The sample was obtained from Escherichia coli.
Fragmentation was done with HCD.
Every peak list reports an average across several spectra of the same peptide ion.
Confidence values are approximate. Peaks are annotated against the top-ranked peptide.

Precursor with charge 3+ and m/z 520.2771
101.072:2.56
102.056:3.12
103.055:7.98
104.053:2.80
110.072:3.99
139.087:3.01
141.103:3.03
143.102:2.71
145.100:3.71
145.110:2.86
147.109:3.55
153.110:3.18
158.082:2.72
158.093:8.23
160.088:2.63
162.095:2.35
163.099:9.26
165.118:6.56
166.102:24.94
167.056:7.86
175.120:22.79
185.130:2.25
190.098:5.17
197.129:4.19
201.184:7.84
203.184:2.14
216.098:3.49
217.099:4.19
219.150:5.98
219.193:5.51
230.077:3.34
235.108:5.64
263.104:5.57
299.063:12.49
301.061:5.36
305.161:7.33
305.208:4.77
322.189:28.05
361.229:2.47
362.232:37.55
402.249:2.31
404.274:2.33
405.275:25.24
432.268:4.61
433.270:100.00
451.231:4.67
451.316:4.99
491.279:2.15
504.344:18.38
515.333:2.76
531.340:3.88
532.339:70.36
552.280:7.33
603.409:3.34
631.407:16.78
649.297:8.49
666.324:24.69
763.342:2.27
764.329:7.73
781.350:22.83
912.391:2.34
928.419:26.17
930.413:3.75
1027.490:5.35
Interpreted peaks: y1 +R = 175.120, y2 +F = 322.189, y3 +E = 451.231, y4 +T = 552.280, y5 +N = 666.324, y6 +D = 781.350, y7 +F = 928.419, y8 +V = 1027.490, b1 +[iTRAQ8plex]-G = 362.232, b2 +A = 433.270, b3 +V = 532.339, b4 +V = 631.407, y1-NH3 = 158.093, y2-NH3 = 305.161, y5-NH3 = 649.297, y6-H2O = 763.342, y6-NH3 = 764.329, a2 = 405.275, a3 = 504.344, a4 = 603.409, int NT = 216.098, int DN = 230.077, int FD-CO = 235.108, int FD = 263.104, Imm-E = 102.056, cleaved tag = 305.208
Rank 1: [iTRAQ8plex]-GAVVFDNTEFR [secure, 99%]
Molecular formula: C63[13C]7H107N18[15N]O21
Monoisotopic mass: 1557.8094 Da
Share of listed intensity explained: 72%
Bonds covered: 10 of 10
Protein's organism: Escherichia coli